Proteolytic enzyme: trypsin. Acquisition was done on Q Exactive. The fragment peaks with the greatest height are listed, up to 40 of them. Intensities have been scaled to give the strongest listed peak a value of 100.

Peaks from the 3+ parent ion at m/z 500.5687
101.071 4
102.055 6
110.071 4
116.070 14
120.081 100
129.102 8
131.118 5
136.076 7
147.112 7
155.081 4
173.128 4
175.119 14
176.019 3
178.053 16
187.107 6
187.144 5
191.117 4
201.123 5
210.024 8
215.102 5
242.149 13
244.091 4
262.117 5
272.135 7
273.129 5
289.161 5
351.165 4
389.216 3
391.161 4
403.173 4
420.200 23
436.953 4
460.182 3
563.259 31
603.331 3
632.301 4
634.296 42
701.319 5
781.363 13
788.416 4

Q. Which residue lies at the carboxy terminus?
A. That is arginine (R).

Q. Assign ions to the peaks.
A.
y1 +R	175.12
y2 +N	289.16
y3 +M	420.20
b2 +LQ	242.15
b3 +F	389.22
b5 +NE	632.30
y2-NH3	272.14
y3-NH3	403.17
internal NE	244.09
internal FN	262.12
internal FNE	391.16
Imm-Q	101.07
Imm-E	102.06
Imm-F	120.08

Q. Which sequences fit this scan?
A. LQFNETFAEMNR [99%]

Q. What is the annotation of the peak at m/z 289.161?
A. For m/z 289.161, the assignment is y2: the last 2 residues (NR), charge 1+.

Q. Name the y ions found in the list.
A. y1, y2 and y3.

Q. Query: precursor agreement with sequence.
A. The computed m/z is 500.5698; the error is therefore -2.1 ppm.

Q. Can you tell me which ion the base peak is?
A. The peak at m/z 120.081 is assigned to Imm-F, which represents the immonium ion of phenylalanine.